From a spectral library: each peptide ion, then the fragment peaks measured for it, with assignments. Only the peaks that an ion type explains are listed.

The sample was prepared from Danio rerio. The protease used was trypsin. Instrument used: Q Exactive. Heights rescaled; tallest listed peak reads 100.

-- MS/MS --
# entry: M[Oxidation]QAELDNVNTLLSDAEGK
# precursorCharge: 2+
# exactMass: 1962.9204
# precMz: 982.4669
173.128 / 31 [int LS-CO]
187.107 / 33 [y2-NH3]
201.123 / 58 [int LS]
204.134 / 38 [y2]
212.103 / 30 [b2-CH4SO]
215.139 / 29 [int TL]
259.075 / 33 [b2-NH3]
276.101 / 93 [b2]
283.140 / 28 [b3-CH4SO]
347.137 / 79 [b3]
404.213 / 31 [y4]
476.180 / 44 [b4]
606.273 / 100 [y6]
719.355 / 75 [y7]
832.439 / 32 [y8]
933.481 / 33 [y9]
1047.532 / 86 [y10]
1260.635 / 34 [y12]
1488.750 / 40 [y14]
1617.781 / 30 [y15]
1688.831 / 38 [y16]
Probability correct: 99%